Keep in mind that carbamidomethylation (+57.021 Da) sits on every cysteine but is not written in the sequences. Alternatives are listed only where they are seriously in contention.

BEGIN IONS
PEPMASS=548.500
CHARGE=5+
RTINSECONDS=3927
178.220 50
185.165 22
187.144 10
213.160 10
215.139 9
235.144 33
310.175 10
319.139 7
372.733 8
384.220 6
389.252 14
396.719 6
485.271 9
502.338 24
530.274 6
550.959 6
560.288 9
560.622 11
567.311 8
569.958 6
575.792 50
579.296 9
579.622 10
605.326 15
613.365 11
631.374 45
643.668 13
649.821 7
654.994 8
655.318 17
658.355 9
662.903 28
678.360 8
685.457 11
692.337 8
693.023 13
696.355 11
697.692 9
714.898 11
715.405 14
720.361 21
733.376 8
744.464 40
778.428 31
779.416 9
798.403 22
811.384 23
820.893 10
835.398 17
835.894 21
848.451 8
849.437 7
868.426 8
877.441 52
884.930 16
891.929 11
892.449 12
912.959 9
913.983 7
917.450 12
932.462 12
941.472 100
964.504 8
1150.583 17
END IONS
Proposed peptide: IVSRPEELREDDVGTGAGLLEIK[GG]K (75%) / IVSRPEELREDDVGTGAGLLEIKK[GG] (15%)
The doubt is over which residue is modified.
Protein: T-complex protein 1 subunit gamma (CCT3, P49368)
Position in protein: 331-354
Protein's organism: Homo sapiens
Neutral mass: 2737.464 Da
Peak labels, assuming the first: b18++ (941.47) | b16++ (877.44) | y4 (631.37) | y5 (744.46) | y3 (502.34) | a2 (185.17) | b14++ (798.40) | b12++ (720.36) | b10++ (605.33) | y2 (389.25) | b18-H2O++ (932.46) | y4-H2O (613.37) | b2 (213.16) | int(EIK[GG]) (485.27) | b17++ (912.96) | b16-H2O++ (868.43) | y5++ (372.73)

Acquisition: The sample originates from Homo sapiens. Enzymatic digestion was performed using trypsin. Spectra were recorded on Orbitrap Fusion Lumos using HCD fragmentation.